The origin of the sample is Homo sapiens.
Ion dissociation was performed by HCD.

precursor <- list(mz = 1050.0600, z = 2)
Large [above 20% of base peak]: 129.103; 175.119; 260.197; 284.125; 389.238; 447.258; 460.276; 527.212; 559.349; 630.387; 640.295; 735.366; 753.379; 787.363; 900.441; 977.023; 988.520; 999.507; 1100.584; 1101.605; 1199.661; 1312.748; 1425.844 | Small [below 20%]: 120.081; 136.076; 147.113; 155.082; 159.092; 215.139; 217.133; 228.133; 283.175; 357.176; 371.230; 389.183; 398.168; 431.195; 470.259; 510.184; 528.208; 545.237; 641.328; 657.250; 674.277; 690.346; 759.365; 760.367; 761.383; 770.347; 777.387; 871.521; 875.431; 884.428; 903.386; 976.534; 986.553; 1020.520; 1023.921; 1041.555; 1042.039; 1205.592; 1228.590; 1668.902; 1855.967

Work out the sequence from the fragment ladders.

The uncharged mass of the precursor at m/z 1050.0600 (2+) is 2098.105 Da.

y-ion ladder, read starting at the C-terminus, from H2O plus a proton (19.018):
y1 147.113: +128.095 = K
y2 260.197: +113.084 = L/I
y3 389.238: +129.041 = E
y4 460.276: +71.038 = A
y5 559.349: +99.073 = V
y6 630.387: +71.038 = A
y8 871.521: +241.134 = a gap that could be L/I + Q
y9 986.553: +115.032 = D
y10 1100.584: +114.031 = N
y11 1199.661: +99.077 = V
y12 1312.748: +113.087 = L/I
y13 1425.844: +113.096 = L/I
From the final y ion to the whole peptide (MH+): 673.27 = a stretch of undetermined residues

b ions read from the N-terminal end; the starting point is a proton (1.007):
b? 431.195: +430.188 = a stretch of undetermined residues
b? 545.237: +114.042 = N
b? 674.277: +129.040 = E
b? 787.363: +113.086 = L/I
b? 900.441: +113.078 = L/I
b? 999.507: +99.066 = V
b? 1228.590: +229.083 = a gap that could be D + N

Sequence with mass gaps: [430.188]NELLVND[241.134]AVAELK. Each L may be isoleucine.

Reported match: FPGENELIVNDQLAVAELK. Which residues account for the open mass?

430.188: FPGE, 430.185 by calculation
241.134: QL, 241.143 by calculation
Peptide mass: 2098.095 Da (calculated).

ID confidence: confident, 99%
Labelled peaks: y1 = 147.113; y2 = 260.197; y3 = 389.238; y4 = 460.276; y5 = 559.349; y6 = 630.387; y8 = 871.521; y9 = 986.553; y10 = 1100.584; y11 = 1199.661; y12 = 1312.748; y13 = 1425.844; y15 = 1668.902; y18(2+) = 976.534; b4 = 431.195; b5 = 545.237; b6 = 674.277; b7 = 787.363; b8 = 900.441; b9 = 999.507; b11 = 1228.590; y1-18 = 129.103; y3-18 = 371.230; b5-17 = 528.208; b6-17 = 657.250; b7-17 = 770.347; a2 = 217.133; a7 = 759.365; parent-17(2+) = 1041.555; PG internal = 155.082; PGE internal = 284.125; NEL internal = 357.176; PGEN internal = 398.168; NELI internal = 470.259; PGENE internal = 527.212; PGENEL internal = 640.295; immonium F = 120.081